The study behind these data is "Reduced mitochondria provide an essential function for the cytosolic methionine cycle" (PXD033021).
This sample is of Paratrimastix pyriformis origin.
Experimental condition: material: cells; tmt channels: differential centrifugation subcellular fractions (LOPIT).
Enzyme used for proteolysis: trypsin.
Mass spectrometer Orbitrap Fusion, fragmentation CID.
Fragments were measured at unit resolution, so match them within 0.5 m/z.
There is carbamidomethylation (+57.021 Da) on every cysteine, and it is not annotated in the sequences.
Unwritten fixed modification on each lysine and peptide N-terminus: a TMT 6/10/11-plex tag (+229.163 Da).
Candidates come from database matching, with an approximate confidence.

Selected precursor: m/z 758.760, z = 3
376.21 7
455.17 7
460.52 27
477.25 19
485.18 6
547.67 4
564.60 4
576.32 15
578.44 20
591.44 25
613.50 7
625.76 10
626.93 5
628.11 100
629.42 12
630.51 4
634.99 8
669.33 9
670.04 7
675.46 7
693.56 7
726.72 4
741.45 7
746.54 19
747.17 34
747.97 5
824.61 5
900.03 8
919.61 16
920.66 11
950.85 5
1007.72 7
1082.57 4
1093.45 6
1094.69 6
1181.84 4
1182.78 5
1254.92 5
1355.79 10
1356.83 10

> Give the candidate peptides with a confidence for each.
DAVIPEIDVSSPM(ox)VVTK
Probability: 0.99

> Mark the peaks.
mz,ion
376.21,y1
460.52,y6++
477.25,y2
576.32,y3
591.44,b9++
625.76,b10-H2O++
628.11,b4
634.99,b10++
669.33,b11-H2O++
675.46,y4
919.61,y6
920.66,y6 iso1
1082.57,b8
1093.45,y8
1181.84,b9
1355.79,b11
1356.83,b11 iso1